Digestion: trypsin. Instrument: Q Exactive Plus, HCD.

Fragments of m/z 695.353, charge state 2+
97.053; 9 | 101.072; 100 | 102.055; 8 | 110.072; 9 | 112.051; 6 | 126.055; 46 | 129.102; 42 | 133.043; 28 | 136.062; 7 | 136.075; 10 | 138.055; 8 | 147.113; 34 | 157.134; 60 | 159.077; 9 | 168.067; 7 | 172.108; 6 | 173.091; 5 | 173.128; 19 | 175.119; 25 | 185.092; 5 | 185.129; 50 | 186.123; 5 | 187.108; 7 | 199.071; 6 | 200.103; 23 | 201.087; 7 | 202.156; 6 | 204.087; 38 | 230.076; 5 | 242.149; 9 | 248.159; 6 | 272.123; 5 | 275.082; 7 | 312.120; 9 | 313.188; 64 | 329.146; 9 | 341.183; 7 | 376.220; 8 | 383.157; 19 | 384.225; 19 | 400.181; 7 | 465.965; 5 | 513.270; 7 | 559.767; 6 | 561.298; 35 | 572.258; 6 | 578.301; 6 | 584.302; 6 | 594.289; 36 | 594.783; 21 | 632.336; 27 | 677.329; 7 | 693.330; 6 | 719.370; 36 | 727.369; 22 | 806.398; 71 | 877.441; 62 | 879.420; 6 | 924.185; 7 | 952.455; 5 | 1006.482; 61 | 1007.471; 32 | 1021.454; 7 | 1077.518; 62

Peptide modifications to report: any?
No, nothing to report.

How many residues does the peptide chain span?
Its length is 14 residues.

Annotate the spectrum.
147.113 y(1), 248.159 y(2), 376.220 y(3), 561.298 y(5), 632.336 y(6), 719.370 y(7), 806.398 y(8), 877.441 y(9), 1006.482 y(10), 1077.518 y(11), 185.129 b(2), 313.188 b(3), 384.225 b(4), 513.270 b(5), 584.302 b(6), 129.102 y(1)-H2O, 594.289 y(12)-H2O^2, 594.783 y(12)-NH3^2, 157.134 a(2), 159.077 int. AS, 172.108 int. QA-CO, 173.091 int. AE-CO, 200.103 int. QA, 201.087 int. AE, 242.149 int. LQ, 272.123 int. AEA, 329.146 int. QAE, 400.181 int. QAEA, 101.072 imm. Q, 102.055 imm. E

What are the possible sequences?
ALQAEASSAGQQTK 99%

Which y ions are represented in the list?
y1, y2, y3, y5, y6, y7, y8, y9, y10 and y11.

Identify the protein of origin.
C2HC-type zinc-finger domain-containing protein (GL50803_0014069, A8BKJ5, Giardia intestinalis), residues 27 to 40.

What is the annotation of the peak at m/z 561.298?
The ion y(5) accounts for m/z 561.298: the last 5 residues (GQQTK), charge 1+.